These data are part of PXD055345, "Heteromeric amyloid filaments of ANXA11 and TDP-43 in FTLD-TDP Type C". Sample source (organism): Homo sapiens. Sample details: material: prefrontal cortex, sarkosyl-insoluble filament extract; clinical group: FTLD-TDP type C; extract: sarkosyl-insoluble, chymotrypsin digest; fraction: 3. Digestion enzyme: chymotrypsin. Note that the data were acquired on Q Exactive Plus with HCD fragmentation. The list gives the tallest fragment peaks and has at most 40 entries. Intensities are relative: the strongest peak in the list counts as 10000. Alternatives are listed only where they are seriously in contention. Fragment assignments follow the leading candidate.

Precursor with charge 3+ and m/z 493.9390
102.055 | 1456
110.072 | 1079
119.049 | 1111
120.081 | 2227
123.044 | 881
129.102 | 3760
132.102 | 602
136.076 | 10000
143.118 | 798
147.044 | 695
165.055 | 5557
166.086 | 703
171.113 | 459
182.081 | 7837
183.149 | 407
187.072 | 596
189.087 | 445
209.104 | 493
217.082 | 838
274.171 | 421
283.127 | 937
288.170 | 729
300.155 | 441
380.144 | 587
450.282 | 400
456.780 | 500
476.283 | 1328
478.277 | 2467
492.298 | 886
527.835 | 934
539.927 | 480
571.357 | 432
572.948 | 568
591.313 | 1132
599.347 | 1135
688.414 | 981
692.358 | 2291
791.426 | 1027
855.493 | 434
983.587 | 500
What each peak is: 136.076 = Y immonium; 182.081 = y1; 283.127 = y2; 300.155 = internal LDA; 380.144 = y3-H2O; 456.780 = b8++; 492.298 = b9++; 571.357 = b5; 599.347 = b11++; 983.587 = b9
Call: KSVQKLLDAVDTY (confidence 90%)
PTMs: none; Theoretical neutral mass: 1478.7981 Da; Mass error: -1.9 ppm; Protein match: Elongation factor Tu, mitochondrial (TUFM, P49411); Residues: 237-249; Taxon: Homo sapiens